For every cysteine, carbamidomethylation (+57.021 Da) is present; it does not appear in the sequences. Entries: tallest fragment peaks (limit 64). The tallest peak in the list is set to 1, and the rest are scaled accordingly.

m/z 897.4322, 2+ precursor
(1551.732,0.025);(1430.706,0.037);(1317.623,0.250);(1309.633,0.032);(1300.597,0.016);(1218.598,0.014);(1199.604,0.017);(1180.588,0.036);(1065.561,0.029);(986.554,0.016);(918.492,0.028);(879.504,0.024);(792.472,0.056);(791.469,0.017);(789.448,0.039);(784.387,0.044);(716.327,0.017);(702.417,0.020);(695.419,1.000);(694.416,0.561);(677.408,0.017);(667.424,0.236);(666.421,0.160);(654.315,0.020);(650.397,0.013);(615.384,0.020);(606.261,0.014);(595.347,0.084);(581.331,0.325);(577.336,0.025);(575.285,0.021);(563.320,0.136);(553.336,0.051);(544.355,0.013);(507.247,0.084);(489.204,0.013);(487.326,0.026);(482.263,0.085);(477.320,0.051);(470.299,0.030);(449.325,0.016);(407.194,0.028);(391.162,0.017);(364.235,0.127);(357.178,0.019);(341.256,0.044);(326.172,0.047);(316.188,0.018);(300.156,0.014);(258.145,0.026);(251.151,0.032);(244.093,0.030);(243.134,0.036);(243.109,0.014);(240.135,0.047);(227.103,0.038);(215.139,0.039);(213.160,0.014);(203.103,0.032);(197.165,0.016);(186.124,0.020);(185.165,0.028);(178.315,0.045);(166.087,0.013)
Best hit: LEGGQEDFESSGAGKIGL
Confidence: highly likely
Mods: none; Formula: C76H120N20O30; Explained intensity: 9%; Bond coverage: 11 of 17; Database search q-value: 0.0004; Source protein: Keratin, type I cytoskeletal 9 (KRT9, P35527); Position in protein: 458-475; Protein's organism: Homo sapiens; Precursor neutral mass: 1792.850 Da; Order not fixed by the main ion series: L1-E2, G12-A13, G14-L18
Ion assignments: 215.139 (a2), 789.448 (y9), 1180.588 (y12), 243.134 (b2), 1309.633 (y13), 470.299 (y5-17), 1065.561 (y11), 918.492 (y10), 487.326 (y5), 1551.732 (y16), 615.384 (y7), 702.417 (y8), 357.178 (b4), 300.156 (b3)

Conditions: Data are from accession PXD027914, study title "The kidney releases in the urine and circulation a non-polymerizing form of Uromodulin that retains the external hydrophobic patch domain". The sample was taken from Homo sapiens. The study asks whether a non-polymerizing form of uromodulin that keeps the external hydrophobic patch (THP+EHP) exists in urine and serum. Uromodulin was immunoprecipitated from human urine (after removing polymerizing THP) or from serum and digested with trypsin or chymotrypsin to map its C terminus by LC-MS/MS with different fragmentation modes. Sample conditions: method: Orbitrap Fusion Lumos, chymotrypsin digest, EThcD. Digestion protease: chymotrypsin. Method used for fragmentation: HCD.